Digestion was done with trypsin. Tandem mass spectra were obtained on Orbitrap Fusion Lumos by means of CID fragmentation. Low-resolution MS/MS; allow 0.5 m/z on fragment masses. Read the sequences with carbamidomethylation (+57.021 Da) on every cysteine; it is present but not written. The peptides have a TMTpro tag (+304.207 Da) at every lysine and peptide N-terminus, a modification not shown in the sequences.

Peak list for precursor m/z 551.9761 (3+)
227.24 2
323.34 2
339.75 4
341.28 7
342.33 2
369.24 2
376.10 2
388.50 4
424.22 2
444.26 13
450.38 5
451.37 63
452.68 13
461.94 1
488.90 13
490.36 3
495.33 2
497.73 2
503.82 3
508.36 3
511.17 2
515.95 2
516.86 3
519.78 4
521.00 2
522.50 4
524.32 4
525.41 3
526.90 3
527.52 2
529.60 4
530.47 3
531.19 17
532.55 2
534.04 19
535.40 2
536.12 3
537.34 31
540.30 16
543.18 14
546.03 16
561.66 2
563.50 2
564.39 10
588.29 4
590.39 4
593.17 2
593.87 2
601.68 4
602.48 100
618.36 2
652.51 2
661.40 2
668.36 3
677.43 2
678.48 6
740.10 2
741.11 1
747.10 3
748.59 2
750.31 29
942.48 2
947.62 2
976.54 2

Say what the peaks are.
339.75 (y3^2), 424.22 (b5^2), 444.26 (y5-NH3^2 or y5-H2O^2), 451.37 (y1), 452.68 (y5^2), 488.90 (b6^2), 564.39 (y2), 602.48 (b8^2), 678.48 (y3), 750.31 (b4), 976.54 (b6)

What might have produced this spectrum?
AVDCPENIK
Match confidence: 0.99

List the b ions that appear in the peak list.
b4, b5, b6 and b8.